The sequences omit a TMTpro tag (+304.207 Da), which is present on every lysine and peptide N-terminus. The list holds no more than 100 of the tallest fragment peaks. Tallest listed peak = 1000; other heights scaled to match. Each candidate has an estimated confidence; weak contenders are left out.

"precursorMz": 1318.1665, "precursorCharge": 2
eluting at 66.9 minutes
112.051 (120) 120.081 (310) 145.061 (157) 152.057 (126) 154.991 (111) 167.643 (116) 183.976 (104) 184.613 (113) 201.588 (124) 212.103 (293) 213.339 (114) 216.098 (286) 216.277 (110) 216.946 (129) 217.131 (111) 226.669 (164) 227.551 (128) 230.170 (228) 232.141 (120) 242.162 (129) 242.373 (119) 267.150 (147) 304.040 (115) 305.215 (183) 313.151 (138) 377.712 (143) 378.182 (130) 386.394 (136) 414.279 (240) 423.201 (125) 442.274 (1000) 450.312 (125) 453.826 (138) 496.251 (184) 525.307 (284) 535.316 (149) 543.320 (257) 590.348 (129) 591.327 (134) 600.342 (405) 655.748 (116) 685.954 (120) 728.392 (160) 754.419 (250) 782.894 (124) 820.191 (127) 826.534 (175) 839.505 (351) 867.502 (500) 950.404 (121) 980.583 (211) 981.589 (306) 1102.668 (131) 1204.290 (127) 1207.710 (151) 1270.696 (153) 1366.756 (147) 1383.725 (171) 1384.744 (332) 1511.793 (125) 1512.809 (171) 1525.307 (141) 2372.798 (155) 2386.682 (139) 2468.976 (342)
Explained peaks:
b1	442.274
b2	543.320
b3	600.342
b5	754.419
b6	867.502
b7	980.583
b11	1383.725
b13	1511.793
b2-H2O	525.307
a1	414.279
a6	839.505
int(GPG)	212.103
int(PNT)	313.151
int(QFF)	423.201
F immonium	120.081
tag ion	305.215
b13 M+1	1512.809
Peptide call: HTGPGILSMANAGPNTNGSQFFI
Probability: 85%
Mods: only the fixed ones
Calculated mass: 2634.3185 Da
Cleavages seen: 8 of 22
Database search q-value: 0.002
From protein: Peptidyl-prolyl cis-trans isomerase A (PPIA, P62937)
Protein positions: 92-114
Taxon: Homo sapiens
Peptide ends: one end was not made by the enzyme

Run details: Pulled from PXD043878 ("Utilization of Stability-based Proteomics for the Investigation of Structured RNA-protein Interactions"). The origin of the sample is Homo sapiens. Sample conditions: strain: LNCaP; material: nuclear lysate. Proteolytic enzyme: trypsin. The spectra come from Orbitrap Exploris 480, and fragmentation was by HCD.